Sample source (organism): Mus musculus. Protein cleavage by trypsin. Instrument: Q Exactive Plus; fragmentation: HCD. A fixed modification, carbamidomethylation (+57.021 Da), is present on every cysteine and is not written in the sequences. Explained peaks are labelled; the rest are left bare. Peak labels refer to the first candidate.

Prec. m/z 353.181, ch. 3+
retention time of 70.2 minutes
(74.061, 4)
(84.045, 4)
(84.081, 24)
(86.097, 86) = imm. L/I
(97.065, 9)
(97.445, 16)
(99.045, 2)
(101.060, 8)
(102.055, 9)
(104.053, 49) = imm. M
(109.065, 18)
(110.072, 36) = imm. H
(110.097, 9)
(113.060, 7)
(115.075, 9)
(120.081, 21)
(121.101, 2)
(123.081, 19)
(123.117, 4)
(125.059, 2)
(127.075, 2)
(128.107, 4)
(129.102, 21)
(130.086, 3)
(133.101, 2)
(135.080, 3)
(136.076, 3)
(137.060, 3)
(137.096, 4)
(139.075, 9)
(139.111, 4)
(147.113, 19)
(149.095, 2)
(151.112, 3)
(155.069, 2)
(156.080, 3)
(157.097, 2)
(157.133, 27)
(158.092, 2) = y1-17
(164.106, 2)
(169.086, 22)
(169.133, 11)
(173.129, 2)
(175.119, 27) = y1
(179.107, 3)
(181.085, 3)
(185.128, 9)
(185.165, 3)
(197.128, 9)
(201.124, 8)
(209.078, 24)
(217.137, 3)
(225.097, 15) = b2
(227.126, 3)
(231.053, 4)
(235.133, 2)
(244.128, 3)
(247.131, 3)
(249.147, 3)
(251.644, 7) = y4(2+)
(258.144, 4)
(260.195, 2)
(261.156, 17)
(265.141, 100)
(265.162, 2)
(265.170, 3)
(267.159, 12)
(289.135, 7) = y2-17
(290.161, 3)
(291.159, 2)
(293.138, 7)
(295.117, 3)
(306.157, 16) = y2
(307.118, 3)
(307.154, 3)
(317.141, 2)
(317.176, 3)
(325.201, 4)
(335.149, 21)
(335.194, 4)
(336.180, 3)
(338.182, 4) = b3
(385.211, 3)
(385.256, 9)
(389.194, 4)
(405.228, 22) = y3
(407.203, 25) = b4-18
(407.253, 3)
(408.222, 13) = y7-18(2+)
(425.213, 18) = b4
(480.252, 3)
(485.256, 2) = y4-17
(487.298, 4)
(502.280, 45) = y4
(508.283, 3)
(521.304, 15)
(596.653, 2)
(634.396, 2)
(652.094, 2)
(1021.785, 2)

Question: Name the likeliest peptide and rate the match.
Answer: HSISMPVMR
How sure: 99%
Other candidates: none found

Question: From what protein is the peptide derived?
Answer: Tumor protein D54 (Tpd52l2, Q9CYZ2), residues 165 to 173.

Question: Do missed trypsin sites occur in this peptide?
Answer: None were missed.